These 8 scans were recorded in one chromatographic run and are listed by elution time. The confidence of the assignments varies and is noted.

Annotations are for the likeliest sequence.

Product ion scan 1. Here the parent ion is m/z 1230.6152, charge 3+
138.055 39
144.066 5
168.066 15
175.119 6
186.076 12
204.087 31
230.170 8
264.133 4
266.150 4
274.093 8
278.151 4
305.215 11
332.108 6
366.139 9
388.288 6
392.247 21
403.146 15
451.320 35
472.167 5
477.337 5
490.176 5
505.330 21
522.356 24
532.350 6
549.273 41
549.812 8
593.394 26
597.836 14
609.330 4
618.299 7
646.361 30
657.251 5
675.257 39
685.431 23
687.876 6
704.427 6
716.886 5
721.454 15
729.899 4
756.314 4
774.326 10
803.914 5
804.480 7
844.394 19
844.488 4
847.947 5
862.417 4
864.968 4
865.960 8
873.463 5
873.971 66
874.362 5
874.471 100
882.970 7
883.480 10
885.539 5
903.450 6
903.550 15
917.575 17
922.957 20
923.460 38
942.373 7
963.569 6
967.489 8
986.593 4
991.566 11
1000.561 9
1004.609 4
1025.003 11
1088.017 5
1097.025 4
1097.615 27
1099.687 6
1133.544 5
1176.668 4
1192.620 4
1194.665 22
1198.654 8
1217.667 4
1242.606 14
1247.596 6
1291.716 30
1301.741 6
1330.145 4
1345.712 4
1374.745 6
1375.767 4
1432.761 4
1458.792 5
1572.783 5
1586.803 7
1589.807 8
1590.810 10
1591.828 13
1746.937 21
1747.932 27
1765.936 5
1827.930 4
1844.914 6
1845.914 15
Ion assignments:
451.32: y1+
522.36: y2+
593.39: y3+
721.45: y4+
917.58: y6+
1004.61: y7+
532.35: b2+
844.49: b5+
991.57: b6+
1217.67: b8+
609.33: b8++
1345.71: b9+
1432.76: b10+
716.89: b10++
803.91: b12++
903.45: b14++
967.49: b15++
505.33: y2-NH3+
704.43: y4-NH3+
986.59: y7-H2O+
1099.69: y8-H2O+
1301.74: y10-H3PO4+
1589.81: b12-NH3+
1088.02: b18-NH3++
963.57: a6+
305.22: tag ion
1590.81: b12-NH3+ iso1
Proposed peptide: [TMTpro]-ARPSQFPEQSSSAQQNGSVS[Phospho]DISPVQAAK[TMTpro]
Match confidence: 45%
Other candidates: [TMTpro]-ARPSQFPEQSSSAQQNGSVSDIS[Phospho]PVQAAK[TMTpro] (prob. 45%); [TMTpro]-ARPSQFPEQSSSAQQNGS[Phospho]VSDISPVQAAK[TMTpro] (prob. 5%)
These differ only in where the modification sits.

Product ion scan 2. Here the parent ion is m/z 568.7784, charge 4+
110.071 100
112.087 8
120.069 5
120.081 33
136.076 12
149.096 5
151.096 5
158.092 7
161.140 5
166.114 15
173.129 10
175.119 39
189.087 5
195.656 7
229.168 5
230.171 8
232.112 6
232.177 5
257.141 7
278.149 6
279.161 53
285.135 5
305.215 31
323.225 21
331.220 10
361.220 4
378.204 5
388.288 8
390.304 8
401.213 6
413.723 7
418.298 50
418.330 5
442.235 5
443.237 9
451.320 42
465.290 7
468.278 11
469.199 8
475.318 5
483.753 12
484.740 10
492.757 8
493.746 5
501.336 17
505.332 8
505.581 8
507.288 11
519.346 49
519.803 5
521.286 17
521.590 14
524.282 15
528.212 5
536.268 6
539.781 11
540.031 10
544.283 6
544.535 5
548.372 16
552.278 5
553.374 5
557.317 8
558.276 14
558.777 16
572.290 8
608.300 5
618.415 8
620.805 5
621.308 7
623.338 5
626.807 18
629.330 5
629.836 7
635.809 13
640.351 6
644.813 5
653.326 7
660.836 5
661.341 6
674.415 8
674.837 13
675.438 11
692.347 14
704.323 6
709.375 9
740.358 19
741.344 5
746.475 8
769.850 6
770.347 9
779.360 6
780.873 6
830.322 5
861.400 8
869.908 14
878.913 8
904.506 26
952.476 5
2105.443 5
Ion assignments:
175.12: y1+
331.22: y2+
166.11: y2++
557.32: y4+
279.16: y4++
418.30: b1+
519.35: b2+
618.42: b3+
675.44: b4+
904.51: b6+
521.29: b7++
674.84: b9++
158.09: y1-NH3+
443.24: y3-NH3+
640.35: y5-H3PO4+
493.75: y8-H3PO4++
635.81: y10-H3PO4++
878.91: y15-H3PO4++
501.34: b2-H2O+
390.30: a1+
544.28: precursor-H3PO4++++
257.14: internal HF-CO
285.14: internal HF
110.07: Imm-H
112.09: Imm-R-NH3
120.08: Imm-F
305.22: tag ion
544.54: precursor-H3PO4++++ iso1
Proposed peptide: [TMTpro]-ITVGNDHFC[Carbamidomethyl]VST[Phospho]PERR
Match confidence: 90%
Other candidates: [TMTpro]-ITVGNDHFC[Carbamidomethyl]VS[Phospho]TPERR (prob. 10%)
These differ only in where the modification sits.
Precursor mass error: +2.3 ppm | Intensity explained: 48% | Bond coverage: 10 of 15

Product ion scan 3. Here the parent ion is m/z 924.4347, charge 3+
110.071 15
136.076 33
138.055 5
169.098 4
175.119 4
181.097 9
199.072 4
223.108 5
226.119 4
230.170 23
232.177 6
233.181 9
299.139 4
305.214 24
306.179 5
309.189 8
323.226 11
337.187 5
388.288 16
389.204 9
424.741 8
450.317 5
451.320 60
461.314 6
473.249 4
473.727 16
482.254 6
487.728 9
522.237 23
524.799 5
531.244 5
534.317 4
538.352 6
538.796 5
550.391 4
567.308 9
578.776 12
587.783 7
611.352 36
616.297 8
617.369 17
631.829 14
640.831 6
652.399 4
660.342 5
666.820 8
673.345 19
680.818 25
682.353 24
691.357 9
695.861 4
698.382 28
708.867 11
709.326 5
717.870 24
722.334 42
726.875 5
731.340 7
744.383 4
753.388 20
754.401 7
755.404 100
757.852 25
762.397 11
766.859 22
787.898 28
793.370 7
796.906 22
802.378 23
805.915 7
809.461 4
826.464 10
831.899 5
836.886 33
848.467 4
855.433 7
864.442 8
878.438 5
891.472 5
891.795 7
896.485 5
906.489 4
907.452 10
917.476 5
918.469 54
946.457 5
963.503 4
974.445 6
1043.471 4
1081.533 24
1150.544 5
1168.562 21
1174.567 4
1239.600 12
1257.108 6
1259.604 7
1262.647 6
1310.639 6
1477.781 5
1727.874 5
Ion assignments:
451.32: y1+
611.35: y2+
306.18: y2++
698.38: y3+
755.40: y4+
918.47: y5+
1081.53: y6+
1168.56: y7+
1239.60: y8+
1310.64: y9+
461.31: b1+
974.45: b5+
487.73: b5++
531.24: b6++
1174.57: b7+
587.78: b7++
616.30: b8++
680.82: b9++
731.34: b10++
766.86: b11++
802.38: b12++
1150.54: y7-H2O+
617.37: b3-H3PO4+
309.19: b3-H3PO4++
389.20: b4-H3PO4++
963.50: b6-H3PO4+
1043.47: b6-H2O+
482.25: b6-H3PO4++
522.24: b6-H2O++
538.80: b7-H3PO4++
578.78: b7-H2O++
567.31: b8-H3PO4++
1262.65: b9-H3PO4+
631.83: b9-H3PO4++
682.35: b10-H3PO4++
722.33: b10-H2O++
717.87: b11-H3PO4++
757.85: b11-H2O++
753.39: b12-H3PO4++
793.37: b12-H2O++
796.91: b13-H3PO4++
836.89: b13-H2O++
878.44: b14-H3PO4++
946.46: a5+
136.08: Imm-Y
305.21: tag ion
Proposed peptide: [TMTpro]-RSS[Phospho]C[Carbamidomethyl]VSLGETAASYYGSC[Carbamidomethyl]K[TMTpro]
Match confidence: 55%
Other candidates: [TMTpro]-RS[Phospho]SC[Carbamidomethyl]VSLGETAASYYGSC[Carbamidomethyl]K[TMTpro] (prob. 35%)
These differ only in where the modification sits.

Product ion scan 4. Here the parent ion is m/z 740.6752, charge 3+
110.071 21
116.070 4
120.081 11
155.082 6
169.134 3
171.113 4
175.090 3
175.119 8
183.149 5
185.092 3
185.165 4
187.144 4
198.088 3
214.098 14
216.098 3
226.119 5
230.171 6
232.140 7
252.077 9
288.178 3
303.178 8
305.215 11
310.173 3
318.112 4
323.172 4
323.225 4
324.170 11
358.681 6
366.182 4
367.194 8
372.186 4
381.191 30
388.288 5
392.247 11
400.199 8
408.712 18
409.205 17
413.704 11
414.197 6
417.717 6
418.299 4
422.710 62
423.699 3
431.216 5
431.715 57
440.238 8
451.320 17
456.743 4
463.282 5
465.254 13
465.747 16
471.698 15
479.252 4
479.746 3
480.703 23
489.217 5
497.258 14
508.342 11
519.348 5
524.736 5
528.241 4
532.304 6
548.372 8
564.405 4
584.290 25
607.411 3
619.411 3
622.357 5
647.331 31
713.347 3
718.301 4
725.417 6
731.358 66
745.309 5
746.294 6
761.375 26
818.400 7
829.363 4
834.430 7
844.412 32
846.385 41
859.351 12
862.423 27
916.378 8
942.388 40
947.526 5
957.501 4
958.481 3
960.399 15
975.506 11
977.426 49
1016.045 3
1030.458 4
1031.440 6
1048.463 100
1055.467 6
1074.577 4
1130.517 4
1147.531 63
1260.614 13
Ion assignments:
175.12: y1+
232.14: y2+
303.18: y3+
440.24: y4+
497.26: y5+
584.29: y6+
731.36: y7+
366.18: y7++
846.39: y8+
423.70: y8++
977.43: y9+
489.22: y9++
1048.46: y10+
524.74: y10++
1147.53: y11+
1260.61: y12+
392.25: b1+
463.28: b2+
745.31: b4+
859.35: b5+
960.40: b6+
713.35: y7-H2O+
829.36: y8-NH3+
480.70: y9-NH3++
1030.46: y10-H2O+
1031.44: y10-NH3+
532.30: b3-H3PO4+
647.33: b4-H3PO4+
761.38: b5-H3PO4+
862.42: b6-H3PO4+
942.39: b6-H2O+
975.51: b7-H3PO4+
1055.47: b7-H2O+
1074.58: b8-H3PO4+
171.11: internal VA
198.09: internal NT-H2O
216.10: internal NT
318.11: internal AMD
110.07: Imm-H
120.08: Imm-F
305.22: tag ion
Proposed peptide: [TMTpro]-SAS[Phospho]DNTLVAMDFSGHAGR
Match confidence: 98%
Precursor mass error: +1.6 ppm | Intensity explained: 57% | Bond coverage: 16 of 17

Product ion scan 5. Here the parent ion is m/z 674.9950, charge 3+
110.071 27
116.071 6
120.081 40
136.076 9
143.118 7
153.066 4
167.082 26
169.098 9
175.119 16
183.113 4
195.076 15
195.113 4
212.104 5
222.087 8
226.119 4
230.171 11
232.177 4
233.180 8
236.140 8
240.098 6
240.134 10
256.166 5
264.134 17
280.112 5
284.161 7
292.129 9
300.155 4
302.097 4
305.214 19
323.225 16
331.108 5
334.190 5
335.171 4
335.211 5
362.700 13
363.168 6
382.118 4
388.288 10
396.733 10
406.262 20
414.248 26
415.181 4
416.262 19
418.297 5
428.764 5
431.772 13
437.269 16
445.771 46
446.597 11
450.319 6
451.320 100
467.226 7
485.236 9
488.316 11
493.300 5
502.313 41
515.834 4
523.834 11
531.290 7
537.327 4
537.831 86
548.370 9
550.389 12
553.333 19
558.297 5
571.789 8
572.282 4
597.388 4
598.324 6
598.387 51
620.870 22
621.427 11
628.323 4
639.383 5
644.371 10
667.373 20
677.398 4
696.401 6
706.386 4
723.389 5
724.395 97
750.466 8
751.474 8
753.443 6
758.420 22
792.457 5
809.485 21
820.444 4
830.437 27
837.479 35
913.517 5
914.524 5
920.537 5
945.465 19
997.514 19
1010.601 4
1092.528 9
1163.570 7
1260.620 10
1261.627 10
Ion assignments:
451.32: y1+
598.39: y2+
758.42: y3+
406.26: b1+
553.33: b2+
667.37: b3+
724.40: b4+
837.48: b5+
997.51: b6+
706.39: b4-H2O+
639.38: a3+
696.40: a4+
809.49: a5+
120.08: Imm-F
305.21: tag ion
Proposed peptide: [TMTpro]-TFNGIC[Carbamidomethyl]S[Phospho]TC[Carbamidomethyl]FK[TMTpro]
Match confidence: 60%
Other candidates: [TMTpro]-TFNGIC[Carbamidomethyl]ST[Phospho]C[Carbamidomethyl]FK[TMTpro] (prob. 40%)
These differ only in where the modification sits.

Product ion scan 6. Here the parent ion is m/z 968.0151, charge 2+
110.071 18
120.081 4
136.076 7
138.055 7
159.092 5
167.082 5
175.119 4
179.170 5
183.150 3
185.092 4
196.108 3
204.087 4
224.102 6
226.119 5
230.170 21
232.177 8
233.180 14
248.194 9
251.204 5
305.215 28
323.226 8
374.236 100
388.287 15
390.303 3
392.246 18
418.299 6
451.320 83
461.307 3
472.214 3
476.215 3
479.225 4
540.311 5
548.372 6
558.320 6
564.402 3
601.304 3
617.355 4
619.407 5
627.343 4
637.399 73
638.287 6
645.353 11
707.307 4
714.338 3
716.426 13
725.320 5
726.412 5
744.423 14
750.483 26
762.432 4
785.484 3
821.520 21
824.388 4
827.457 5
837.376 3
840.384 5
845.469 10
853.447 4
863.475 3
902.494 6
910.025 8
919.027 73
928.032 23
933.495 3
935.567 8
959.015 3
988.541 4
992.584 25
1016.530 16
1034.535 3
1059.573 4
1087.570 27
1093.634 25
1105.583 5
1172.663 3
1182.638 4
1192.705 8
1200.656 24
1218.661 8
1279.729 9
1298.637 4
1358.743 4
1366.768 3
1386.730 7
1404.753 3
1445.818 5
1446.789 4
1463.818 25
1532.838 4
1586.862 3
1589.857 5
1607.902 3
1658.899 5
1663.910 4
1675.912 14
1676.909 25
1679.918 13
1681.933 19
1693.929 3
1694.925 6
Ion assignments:
451.32: y1+
637.40: y2+
750.48: y3+
821.52: y4+
935.57: y5+
992.58: y6+
1093.63: y7+
1192.71: y8+
1279.73: y9+
1366.77: y10+
1463.82: y11+
472.21: b1+
1298.64: b10+
1445.82: y11-H2O+
1446.79: y11-NH3+
558.32: b3-H3PO4+
638.29: b3-H2O+
645.35: b4-H3PO4+
725.32: b4-H2O+
744.42: b5-H3PO4+
824.39: b5-H2O+
845.47: b6-H3PO4+
902.49: b7-H3PO4+
1016.53: b8-H3PO4+
1087.57: b9-H3PO4+
1200.66: b10-H3PO4+
1386.73: b11-H3PO4+
919.03: precursor-H3PO4++
959.02: precursor-H2O++
167.08: internal PS-H2O
185.09: internal PS
159.09: Imm-W
305.22: tag ion
Proposed peptide: [TMTpro]-S[Phospho]PSSVTGNALWK[TMTpro]
Match confidence: 99%
Precursor mass error: -0.2 ppm | Intensity explained: 51% | Bond coverage: 11 of 11

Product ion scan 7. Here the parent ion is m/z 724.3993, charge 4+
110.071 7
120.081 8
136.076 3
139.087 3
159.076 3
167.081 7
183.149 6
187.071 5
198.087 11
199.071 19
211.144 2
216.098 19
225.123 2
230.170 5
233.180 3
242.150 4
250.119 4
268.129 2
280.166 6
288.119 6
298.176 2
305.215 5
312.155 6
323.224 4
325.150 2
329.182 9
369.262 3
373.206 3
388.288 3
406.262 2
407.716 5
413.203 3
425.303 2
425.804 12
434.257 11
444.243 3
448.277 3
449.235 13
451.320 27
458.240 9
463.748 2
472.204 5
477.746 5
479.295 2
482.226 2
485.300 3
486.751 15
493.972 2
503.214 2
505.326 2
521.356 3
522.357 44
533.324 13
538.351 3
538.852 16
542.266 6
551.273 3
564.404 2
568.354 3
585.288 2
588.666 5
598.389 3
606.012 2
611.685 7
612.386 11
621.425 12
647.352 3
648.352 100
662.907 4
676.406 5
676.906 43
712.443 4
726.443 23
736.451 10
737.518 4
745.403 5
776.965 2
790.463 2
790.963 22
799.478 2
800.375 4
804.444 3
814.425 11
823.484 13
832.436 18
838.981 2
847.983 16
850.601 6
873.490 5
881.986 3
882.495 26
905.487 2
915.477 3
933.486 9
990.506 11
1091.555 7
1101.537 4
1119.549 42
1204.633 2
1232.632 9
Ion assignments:
451.32: y1+
522.36: y2+
621.43: y3+
736.45: y4+
823.48: y5+
737.52: b1+
369.26: b1++
850.60: b2+
425.80: b2++
538.85: b4++
612.39: b5++
676.91: b6++
726.44: b7++
790.96: b8++
847.98: b9++
505.33: y2-NH3+
838.98: b9-H2O++
882.50: b10-H3PO4++
280.17: internal PLS-H2O
298.18: internal PLS
413.20: internal PLSD
472.20: internal EVEN
503.21: internal PEFE
120.08: Imm-F
305.22: tag ion
Proposed peptide: [TMTpro]-K[TMTpro]IPEFEVENS[Phospho]PLSDVAK[TMTpro]
Match confidence: 99%
Precursor mass error: +0.7 ppm | Intensity explained: 38% | Bond coverage: 13 of 16

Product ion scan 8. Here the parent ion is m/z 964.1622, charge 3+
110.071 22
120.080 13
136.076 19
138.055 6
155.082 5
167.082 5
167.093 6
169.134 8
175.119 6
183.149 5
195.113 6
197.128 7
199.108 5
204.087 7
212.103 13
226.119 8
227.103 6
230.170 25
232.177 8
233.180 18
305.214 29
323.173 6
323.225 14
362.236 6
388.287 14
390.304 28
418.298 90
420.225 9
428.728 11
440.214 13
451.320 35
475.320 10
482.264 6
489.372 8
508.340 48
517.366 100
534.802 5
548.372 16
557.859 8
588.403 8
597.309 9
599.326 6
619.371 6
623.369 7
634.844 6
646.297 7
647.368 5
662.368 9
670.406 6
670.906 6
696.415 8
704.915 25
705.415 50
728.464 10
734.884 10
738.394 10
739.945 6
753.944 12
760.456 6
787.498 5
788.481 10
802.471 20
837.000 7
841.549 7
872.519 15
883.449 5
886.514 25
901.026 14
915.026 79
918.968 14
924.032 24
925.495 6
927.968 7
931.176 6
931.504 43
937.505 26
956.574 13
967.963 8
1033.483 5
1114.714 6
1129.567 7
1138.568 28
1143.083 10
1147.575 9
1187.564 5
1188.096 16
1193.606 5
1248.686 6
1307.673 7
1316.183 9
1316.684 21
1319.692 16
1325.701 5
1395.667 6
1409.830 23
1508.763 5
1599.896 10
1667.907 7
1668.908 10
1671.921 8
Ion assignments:
451.32: y1+
508.34: y2+
623.37: y3+
738.39: y4+
646.30: y8++
967.96: y15++
1187.56: y19++
418.30: b1+
517.37: b2+
728.46: b4+
841.55: b5+
956.57: b6+
1599.90: b13+
482.26: y6-H3PO4++
1193.61: y8-H3PO4+
597.31: y8-H3PO4++
1395.67: y10-H3PO4+
1508.76: y11-H3PO4+
883.45: y14-H3PO4++
918.97: y15-H3PO4++
1138.57: y19-H3PO4++
1188.10: y20-H3PO4++
1143.08: b19-H3PO4++
390.30: a1+
489.37: a2+
931.50: precursor-H3PO4+++
440.21: internal PNID
305.21: tag ion
Proposed peptide: [TMTpro]-IVPNIDAGSIISDTERS[Phospho]DDGK[TMTpro]
Match confidence: 90%
Other candidates: [TMTpro]-IVPNIDAGSIISDT[Phospho]ERSDDGK[TMTpro] (prob. 5%)
These differ only in where the modification sits.
Precursor mass error: +1.0 ppm | Intensity explained: 40% | Bond coverage: 10 of 20

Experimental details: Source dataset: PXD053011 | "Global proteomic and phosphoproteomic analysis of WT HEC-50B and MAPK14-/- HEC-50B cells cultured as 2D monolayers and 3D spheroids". Material from Homo sapiens was analysed. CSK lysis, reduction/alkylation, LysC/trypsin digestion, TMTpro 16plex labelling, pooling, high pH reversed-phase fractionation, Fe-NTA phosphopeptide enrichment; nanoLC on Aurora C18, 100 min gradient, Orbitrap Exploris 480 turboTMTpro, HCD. Sample details: strain: HEC-50B; material: cells; time: 12 days culture; extract: phosphopeptides (Fe-NTA enrichment); mixed conditions: wild type and MAPK14 knockout, 2D monolayer and 3D spheroid; fraction: 2. Digest: trypsin. MS/MS on Orbitrap Exploris 480, fragmentation by HCD.